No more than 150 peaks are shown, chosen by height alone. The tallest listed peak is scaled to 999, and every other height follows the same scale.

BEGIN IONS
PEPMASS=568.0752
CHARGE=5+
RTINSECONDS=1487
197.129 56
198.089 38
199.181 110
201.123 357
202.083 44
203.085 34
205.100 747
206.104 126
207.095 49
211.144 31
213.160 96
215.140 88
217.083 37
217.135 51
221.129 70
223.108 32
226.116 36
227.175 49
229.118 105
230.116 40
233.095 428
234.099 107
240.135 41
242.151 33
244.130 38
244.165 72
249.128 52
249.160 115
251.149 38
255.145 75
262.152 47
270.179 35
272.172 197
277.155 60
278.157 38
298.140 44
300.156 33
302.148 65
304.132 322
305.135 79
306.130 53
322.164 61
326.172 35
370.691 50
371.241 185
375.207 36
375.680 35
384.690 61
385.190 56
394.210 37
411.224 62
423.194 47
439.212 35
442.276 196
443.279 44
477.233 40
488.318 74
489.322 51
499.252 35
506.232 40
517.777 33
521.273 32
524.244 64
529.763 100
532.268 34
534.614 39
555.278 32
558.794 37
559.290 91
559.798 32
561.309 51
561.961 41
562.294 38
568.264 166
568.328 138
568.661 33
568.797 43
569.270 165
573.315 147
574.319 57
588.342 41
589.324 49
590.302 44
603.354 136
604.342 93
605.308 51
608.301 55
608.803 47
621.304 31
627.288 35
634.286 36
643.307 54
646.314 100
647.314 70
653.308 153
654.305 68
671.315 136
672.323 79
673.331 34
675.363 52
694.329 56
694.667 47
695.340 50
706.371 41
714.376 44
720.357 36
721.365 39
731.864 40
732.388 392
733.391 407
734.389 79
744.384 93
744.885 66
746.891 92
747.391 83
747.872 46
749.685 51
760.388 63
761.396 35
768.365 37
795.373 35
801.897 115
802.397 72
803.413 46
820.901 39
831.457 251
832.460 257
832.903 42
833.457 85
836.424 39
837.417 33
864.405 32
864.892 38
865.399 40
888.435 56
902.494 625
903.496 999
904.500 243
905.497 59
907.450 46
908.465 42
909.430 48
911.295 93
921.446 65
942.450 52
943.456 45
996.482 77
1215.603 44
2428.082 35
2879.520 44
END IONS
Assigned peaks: y2+ = 272.172 | y3+ = 371.241 | y4+ = 442.276 | y5+ = 573.315 | y6+ = 720.357 | y15++ = 820.901 | y16++ = 864.405 | b4+ = 423.194 | b5+ = 524.244 | b6+ = 671.315 | b7+ = 768.365 | b7++ = 384.690 | b9+ = 996.482 | b10++ = 555.278 | y2-NH3+ = 255.145 | b5-H2O+ = 506.232 | b6-H2O+ = 653.308 | b7-H2O++ = 375.680 | b7++ M+1 = 385.190 | y4+ M+1 = 443.279 | y5+ M+1 = 574.319 | b6-H2O+ M+1 = 654.305 | b6+ M+1 = 672.323 | b6+ M+2 = 673.331
Suggested sequence: GDIHTFPLDLSNSAHHSLSSM[Oxidation]MAVPR (prob. 85%); or something else (prob. 15%)
Formula: C121H190N36O39S2
Error: -1.3 ppm
Explained intensity: 14%
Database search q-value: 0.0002
Residues the ladder does not order: G1-H4, L8-D9, N12-S20, P25-R26

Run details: Enzymatic digestion was performed using trypsin. Which instrument and fragmentation? Orbitrap Exploris 240 and HCD.